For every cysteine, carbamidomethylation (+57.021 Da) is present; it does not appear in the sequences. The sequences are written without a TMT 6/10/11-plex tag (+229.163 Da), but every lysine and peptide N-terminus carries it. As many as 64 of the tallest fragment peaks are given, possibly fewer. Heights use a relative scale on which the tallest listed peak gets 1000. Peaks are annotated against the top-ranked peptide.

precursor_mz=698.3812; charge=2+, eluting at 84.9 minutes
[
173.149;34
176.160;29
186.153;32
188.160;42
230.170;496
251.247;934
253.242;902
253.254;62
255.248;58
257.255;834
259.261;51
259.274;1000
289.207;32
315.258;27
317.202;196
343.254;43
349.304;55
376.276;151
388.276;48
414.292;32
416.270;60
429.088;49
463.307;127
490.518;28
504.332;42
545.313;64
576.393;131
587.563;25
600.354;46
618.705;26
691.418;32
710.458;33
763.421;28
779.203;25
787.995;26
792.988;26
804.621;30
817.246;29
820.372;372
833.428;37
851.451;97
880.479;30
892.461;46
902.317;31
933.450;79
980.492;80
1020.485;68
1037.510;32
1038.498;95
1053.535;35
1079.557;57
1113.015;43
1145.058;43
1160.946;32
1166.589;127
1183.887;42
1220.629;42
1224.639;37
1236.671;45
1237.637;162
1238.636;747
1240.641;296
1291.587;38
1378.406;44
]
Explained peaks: 376.276 is y1 +K | 463.307 is y2 +S | 576.393 is y3 +L | 691.418 is y4 +D | 851.451 is y5 +C | 980.492 is y6 +E | 1079.557 is y7 +V | 317.202 is b1 +S | 416.270 is b2 +V | 545.313 is b3 +E | 820.372 is b5 +CD | 933.450 is b6 +L | 1020.485 is b7 +S | 289.207 is a1 | 388.276 is a2 | 230.170 is tag ion
Candidate: SVECDLSK
Reliability: 99%
Theoretical neutral mass: 1394.7481 Da
Organism: Mytilus galloprovincialis
Observed mass: 1394.748 Da
Stretches of unproven order: none
Probably co-isolated: LAGEYEQK (2+), giving 414.292 is b2 | 504.332 is y2 | 600.354 is b4 | 763.421 is b5 | 892.461 is b6 | 1053.535 is y7

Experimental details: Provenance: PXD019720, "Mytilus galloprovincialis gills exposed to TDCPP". The sample analysed here came from Mytilus galloprovincialis. Recorded for this sample: run type: fraction series; material: gills; mixed conditions: control, solvent control (acetone) and TDCPP 10 µg/L at 7 and 28 days; extract: high pH reversed-phase peptide fraction; fraction: fraction 3. enzyme=trypsin. Mass spectrometer: LTQ Orbitrap Elite.